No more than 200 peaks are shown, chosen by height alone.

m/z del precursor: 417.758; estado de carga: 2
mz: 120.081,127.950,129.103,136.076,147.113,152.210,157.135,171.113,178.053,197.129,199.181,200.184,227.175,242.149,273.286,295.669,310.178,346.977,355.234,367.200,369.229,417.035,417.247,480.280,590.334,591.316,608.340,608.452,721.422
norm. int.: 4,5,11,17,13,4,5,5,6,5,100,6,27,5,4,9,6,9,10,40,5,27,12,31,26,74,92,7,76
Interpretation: LLQLGYK (strong); or ILQVSFK (very weak)
Modified residues: none
Molecular formula: C40H67N9O10
Backbone bonds with an ion: 6 of 6
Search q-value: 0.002
From protein: Double-stranded RNA-binding protein Staufen homolog 2 (STAU2, Q9NUL3)
Location: 370-376
Organism: Homo sapiens
Specificity: one end was not made by the enzyme
Residues the ladder does not order: none
What each peak is for the first candidate: 129.10 is y1-H2O, 136.08 is immonium Y, 147.11 is y1, 171.11 is internal LG, 199.18 is a2, 200.18 is a2 isotope, 227.18 is b2, 242.15 is internal LQ, 310.18 is y2, 355.23 is b3, 367.20 is y3, 480.28 is y4, 591.32 is y5-NH3, 608.34 is y5, 721.42 is y6

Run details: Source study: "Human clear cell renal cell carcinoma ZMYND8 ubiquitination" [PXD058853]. Derived from Homo sapiens. Sample conditions: strain: HEK293T; material: cell lysate immunoprecipitate; genotype: overexpression of tagged ZMYND8, ubiquitin and SPOP. Protein digestion was performed with trypsin. Source instrument: LTQ Orbitrap Elite. Fragment m/z values are singly charged equivalents where a charge could be assigned, and as recorded otherwise.